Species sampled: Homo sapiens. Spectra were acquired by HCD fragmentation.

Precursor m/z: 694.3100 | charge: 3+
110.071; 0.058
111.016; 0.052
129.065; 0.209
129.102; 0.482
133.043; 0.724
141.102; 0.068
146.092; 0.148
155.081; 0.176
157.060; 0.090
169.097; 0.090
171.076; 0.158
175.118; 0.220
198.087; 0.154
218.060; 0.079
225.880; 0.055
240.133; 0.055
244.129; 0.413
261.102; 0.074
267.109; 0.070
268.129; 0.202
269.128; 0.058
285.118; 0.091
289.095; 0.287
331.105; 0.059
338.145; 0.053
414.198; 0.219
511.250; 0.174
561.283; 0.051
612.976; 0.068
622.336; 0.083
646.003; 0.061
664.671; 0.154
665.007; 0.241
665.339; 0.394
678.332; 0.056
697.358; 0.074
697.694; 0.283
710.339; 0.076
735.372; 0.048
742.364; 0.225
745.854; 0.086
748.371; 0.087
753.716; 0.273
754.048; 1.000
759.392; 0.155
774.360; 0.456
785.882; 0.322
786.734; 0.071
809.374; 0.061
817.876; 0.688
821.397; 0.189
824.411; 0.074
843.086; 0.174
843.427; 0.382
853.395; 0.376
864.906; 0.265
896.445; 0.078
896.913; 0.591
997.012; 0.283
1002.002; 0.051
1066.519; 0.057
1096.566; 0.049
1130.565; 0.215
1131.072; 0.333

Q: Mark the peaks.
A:
  110.071 Imm-H
  129.065 b2
  133.043 Imm-C(cam)
  175.118 y1
  261.102 a3
  289.095 b3
  622.336 y5
  678.332 y11-CH4SO++
  710.339 y11++
  742.364 y6-NH3
  745.854 y12++
  759.392 y6
  774.360 y13++
  785.882 y14-CH4SO++
  817.876 y14++
  821.397 y15-CH4SO++
  853.395 y15++
  896.445 y7
  896.913 y16++
  1096.566 y9

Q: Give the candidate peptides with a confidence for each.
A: AGC(cam)SASGAC(cam)YSLHHATM(ox)KR - confident, 99%

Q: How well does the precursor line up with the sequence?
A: Against the calculated m/z of 694.3085, the error is +2.1 ppm.

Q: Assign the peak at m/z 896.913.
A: m/z 896.913: y16++, the last 16 residues (SASGACYSLHHATMKR), charge 2+.